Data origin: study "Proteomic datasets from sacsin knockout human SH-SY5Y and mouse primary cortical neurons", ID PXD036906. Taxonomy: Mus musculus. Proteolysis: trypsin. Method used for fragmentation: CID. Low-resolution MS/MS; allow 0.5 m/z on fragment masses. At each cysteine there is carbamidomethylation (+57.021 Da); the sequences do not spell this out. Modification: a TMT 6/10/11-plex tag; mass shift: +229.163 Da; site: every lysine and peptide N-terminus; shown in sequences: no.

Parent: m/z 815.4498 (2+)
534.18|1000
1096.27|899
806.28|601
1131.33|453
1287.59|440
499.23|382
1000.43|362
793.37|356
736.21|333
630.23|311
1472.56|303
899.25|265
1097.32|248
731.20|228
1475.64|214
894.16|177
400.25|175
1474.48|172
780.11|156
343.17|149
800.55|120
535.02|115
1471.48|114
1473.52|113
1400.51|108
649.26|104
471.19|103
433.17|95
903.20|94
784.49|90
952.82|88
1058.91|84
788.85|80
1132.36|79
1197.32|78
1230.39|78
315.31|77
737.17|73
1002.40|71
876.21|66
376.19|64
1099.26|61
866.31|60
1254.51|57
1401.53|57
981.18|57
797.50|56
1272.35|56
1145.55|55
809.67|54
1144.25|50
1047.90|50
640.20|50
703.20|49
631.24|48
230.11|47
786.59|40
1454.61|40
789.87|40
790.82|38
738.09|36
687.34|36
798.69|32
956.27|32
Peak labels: 376.19 [y1] | 433.17 [y2] | 534.18 [y3] | 649.26 [y4] | 736.21 [y5] | 899.25 [y6] | 1000.43 [y7] | 1131.33 [y8] | 1230.39 [y9] | 1287.59 [y10] | 343.17 [b1] | 400.25 [b2] | 499.23 [b3] | 630.23 [b4] | 731.20 [b5] | 894.16 [b6] | 981.18 [b7] | 1096.27 [b8] | 1197.32 [b9] | 1254.51 [b10] | 876.21 [b6-H2O] | 471.19 [a3] | 703.20 [a5] | 866.31 [a6] | 806.28 [p-H2O²⁺] | 535.02 [y3 iso1] | 737.17 [y5 iso1] | 1097.32 [b8 iso1] | 1132.36 [y8 iso1]
Best match: LGVMTYSDTGK [99%]
Formula: C66[13C]8H122N14[15N]2O22S | Calculated monoisotopic mass: 1628.8849 Da | Bond coverage: 10 of 10 | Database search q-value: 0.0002 | From protein: ATP-dependent zinc metalloprotease YME1L1 (Yme1l1, O88967) | Location: 640-650 | Organism: Mus musculus | Neutral mass: 1628.885 Da | Residues the ladder does not order: none